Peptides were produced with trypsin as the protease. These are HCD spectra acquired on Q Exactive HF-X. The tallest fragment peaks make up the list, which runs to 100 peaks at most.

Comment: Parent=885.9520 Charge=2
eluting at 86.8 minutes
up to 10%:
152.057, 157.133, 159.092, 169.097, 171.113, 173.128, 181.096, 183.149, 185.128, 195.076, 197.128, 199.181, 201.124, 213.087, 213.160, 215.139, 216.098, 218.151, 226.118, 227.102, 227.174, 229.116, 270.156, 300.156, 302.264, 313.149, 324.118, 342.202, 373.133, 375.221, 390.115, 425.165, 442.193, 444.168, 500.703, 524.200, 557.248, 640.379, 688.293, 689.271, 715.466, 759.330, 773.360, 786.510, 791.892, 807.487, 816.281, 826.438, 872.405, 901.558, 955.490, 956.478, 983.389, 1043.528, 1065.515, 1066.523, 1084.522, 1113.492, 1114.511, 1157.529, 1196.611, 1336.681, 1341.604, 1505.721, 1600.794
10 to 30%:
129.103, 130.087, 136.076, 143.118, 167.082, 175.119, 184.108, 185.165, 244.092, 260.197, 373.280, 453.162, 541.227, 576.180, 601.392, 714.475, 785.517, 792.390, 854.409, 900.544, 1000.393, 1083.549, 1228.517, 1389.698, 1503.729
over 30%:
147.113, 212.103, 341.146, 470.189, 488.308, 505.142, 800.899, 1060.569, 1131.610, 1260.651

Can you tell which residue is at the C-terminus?
K, lysine.

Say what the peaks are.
{"800.899": "y(14)(2+)", "212.103": "internal PN", "341.146": "internal PNE", "1131.610": "y(10)", "470.189": "internal PNEE", "147.113": "y(1)", "1060.569": "y(9)", "488.308": "y(4)", "1260.651": "y(11)", "129.103": "y(1)-H2O", "143.118": "a(2)", "1389.698": "y(12)", "900.544": "y(8)", "792.390": "y(14)-NH3(2+)", "541.227": "internal PNEEA", "130.087": "y(1)-NH3", "373.280": "y(3)", "260.197": "y(2)", "785.517": "y(7)", "601.392": "y(5)", "1503.729": "y(13)", "184.108": "internal PN-CO", "244.092": "internal NE", "714.475": "y(6)", "791.892": "y(14)-H2O(2+)", "1600.794": "y(14)", "171.113": "b(2)", "342.202": "internal LID", "373.133": "internal NEE", "185.128": "internal AL", "199.181": "internal LI-CO", "216.098": "internal NE-CO", "300.156": "internal DAL", "157.133": "internal AL-CO", "227.174": "internal LI"}

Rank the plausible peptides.
GIPNEEAC[Carbamidomethyl]DALIDLIK
Est. probability: 0.99

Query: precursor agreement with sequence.
Taking 885.9508 as the calculated m/z, the error equals +1.4 ppm.

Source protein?
4-hydroxy-3-methylbut-2-en-1-yl diphosphate synthase (ferredoxin), chloroplastic (HDS, D7FRY5), residues 662 to 677.